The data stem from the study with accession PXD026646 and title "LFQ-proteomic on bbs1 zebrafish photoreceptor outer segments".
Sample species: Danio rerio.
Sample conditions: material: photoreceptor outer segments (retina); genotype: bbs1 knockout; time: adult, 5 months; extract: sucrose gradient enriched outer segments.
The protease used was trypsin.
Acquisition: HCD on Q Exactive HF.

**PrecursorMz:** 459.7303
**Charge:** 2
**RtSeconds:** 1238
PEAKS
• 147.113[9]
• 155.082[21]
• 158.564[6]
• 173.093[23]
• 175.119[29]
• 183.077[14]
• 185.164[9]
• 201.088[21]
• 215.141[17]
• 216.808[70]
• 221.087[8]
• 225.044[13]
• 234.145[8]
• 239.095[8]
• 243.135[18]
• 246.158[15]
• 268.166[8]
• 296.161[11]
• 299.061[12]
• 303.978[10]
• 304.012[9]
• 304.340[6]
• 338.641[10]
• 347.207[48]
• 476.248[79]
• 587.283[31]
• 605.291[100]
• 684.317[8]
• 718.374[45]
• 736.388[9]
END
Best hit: EALEETAR 99%
PTMs: none; Calculated mass: 917.4454 Da; Precursor error: +0.7 ppm; Bond coverage: 6 of 7; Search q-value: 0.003; Taxon: Danio rerio
Marked peaks:
y5	605.291
y4	476.248
y3	347.207
y6	718.374
y5-H2O	587.283
y1	175.119
a2	173.093
b2	201.088
LE internal	243.135
LE-CO internal	215.141
y2	246.158
b2-H2O	183.077
b3-H2O	296.161